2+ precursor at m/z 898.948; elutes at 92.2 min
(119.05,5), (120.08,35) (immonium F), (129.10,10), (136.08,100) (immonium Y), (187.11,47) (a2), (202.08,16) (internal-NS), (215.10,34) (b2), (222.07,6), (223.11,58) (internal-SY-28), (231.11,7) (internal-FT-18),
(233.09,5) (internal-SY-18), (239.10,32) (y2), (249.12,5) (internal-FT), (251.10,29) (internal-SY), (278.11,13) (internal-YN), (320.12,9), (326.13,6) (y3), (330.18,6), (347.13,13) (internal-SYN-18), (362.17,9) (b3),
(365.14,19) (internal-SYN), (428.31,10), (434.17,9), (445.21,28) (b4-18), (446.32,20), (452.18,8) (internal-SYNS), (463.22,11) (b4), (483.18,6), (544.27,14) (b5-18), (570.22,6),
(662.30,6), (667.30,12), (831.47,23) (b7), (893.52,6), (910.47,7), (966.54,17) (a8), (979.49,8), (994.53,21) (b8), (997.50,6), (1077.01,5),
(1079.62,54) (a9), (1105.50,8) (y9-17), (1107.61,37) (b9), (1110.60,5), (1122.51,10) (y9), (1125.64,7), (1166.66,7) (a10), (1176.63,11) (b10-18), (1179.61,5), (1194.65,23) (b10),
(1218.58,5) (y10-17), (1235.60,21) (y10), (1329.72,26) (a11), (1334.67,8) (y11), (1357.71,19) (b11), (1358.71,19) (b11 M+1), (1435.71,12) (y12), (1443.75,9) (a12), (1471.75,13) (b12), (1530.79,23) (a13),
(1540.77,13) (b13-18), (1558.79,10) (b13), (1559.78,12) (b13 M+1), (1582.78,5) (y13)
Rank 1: DVFTVIRYISYNSYG
Confidence in the match: 0.99
Neutral mass: 1795.881 Da

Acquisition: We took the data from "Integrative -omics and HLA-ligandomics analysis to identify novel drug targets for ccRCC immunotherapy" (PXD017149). Source species: Homo sapiens. HLA ligandomics of clear cell renal cell carcinoma tumors, paired non-tumor kidney tissue and benign tissues was used to find tumor-exclusive HLA-presented peptides. These were intersected with ccRCC-enriched pathway genes from transcriptomics to propose immunotherapy targets. Sample conditions: material: tumor tissue; clinical group: clear cell renal cell carcinoma; extract: HLA class II peptides (Tü39 and L243 immunoprecipitation). There was no protease digestion in this experiment. Tandem mass spectra were obtained on LTQ Orbitrap by means of HCD fragmentation.